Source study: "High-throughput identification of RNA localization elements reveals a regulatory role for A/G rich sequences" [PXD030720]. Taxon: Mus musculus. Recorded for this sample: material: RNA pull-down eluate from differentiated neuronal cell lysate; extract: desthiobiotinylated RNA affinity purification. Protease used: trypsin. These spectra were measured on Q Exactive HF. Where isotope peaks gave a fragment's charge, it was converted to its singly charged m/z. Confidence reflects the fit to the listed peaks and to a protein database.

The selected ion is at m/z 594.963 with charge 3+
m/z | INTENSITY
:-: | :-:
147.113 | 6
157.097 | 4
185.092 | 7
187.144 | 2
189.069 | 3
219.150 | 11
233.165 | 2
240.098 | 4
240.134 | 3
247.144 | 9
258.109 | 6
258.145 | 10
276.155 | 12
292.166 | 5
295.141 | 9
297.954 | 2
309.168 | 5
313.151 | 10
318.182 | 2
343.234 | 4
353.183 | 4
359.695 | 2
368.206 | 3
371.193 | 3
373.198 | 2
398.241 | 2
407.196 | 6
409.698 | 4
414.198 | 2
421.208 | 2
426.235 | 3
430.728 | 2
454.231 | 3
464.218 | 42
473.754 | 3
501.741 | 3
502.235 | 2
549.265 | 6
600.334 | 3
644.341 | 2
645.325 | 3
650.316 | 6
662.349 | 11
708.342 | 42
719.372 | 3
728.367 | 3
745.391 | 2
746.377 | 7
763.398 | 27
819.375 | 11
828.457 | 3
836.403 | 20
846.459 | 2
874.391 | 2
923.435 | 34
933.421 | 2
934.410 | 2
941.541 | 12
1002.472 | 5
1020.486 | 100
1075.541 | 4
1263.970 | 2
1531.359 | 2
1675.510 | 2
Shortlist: {"YKEQLTPSQLMGMEK": "almost certain"}
Modifications: none
Elemental formula: C77H127N19O25S2
Calculated monoisotopic mass: 1781.8692 Da
Intensity explained: 80%
Organism: Mus musculus
Measured neutral mass: 1781.867 Da
Residues the ladder does not order: Y1-K2, L10-M11
Identified fragments: 1020.486 [y9], 464.218 [y4], 708.342 [y6], 923.435 [y8], 763.398 [b6], 836.403 [y7], 276.155 [y2], 662.349 [b5], 819.375 [y7-NH3], 258.145 [y2-H2O], 313.151 [int. PSQ], 295.141 [int. PSQ-H2O], 185.092 [int. PS], 147.113 [y1], 258.109 [int. EQ], 407.196 [y3], 549.265 [b4], 292.166 [b2], 1002.472 [y9-H2O], 1075.541 [b9], 409.698 [y7-H2O++], 353.183 [int. EQL-H2O], 240.098 [int. EQ-H2O], 157.097 [int. PS-CO], 371.193 [int. EQL], 426.235 [int. PSQL], 645.325 [b5-NH3], 189.069 [int. MG], 501.741 [y9-H2O++], 421.208 [b3], 430.728 [b7++], 414.198 [int. TPSQ], 644.341 [b5-H2O], 373.198 [b6-H2O++], 745.391 [b6-H2O], 502.235 [y9-NH3++]